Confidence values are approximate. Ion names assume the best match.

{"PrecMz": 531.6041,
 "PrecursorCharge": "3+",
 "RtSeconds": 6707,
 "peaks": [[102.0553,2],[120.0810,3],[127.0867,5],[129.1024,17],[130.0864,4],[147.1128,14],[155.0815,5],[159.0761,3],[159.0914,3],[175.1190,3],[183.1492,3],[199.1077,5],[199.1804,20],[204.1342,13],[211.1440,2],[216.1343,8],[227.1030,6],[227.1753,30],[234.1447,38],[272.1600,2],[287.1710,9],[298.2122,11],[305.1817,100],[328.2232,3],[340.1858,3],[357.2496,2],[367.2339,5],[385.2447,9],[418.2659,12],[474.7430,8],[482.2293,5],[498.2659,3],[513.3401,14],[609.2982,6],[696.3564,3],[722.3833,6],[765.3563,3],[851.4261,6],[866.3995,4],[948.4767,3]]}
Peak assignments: y1+ at 147.11, y5+ at 696.36, y7++ at 498.27, b2+ at 155.08, y1-H2O+ at 129.10, y1-NH3+ at 130.09, a2+ at 127.09, E immonium at 102.06, W immonium at 159.09
Candidate: GPLSENWIEEYKK 90%
Calculated monoisotopic mass: 1591.7882 Da | Precursor error: +1.4 ppm | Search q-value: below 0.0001 | Measured neutral mass: 1591.790 Da
Probable second peptide in the scan: LPELFETGR, 2+, precursor 531.28. Ions: y1+ at 175.12, b2+ at 211.14, b3+ at 340.19, y5+ at 609.30, y6+ at 722.38, y7+ at 851.43, y8+ at 948.48

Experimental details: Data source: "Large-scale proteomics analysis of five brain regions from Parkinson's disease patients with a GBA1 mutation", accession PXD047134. The sample was prepared from Homo sapiens. Tissue lysed in 5% SDS, S-Trap digestion with trypsin, nanoUPLC C18 (T3 HSS) 150 min gradient, Q Exactive HFX, data-dependent acquisition Top20. Enzyme: trypsin. Precursors were fragmented using HCD.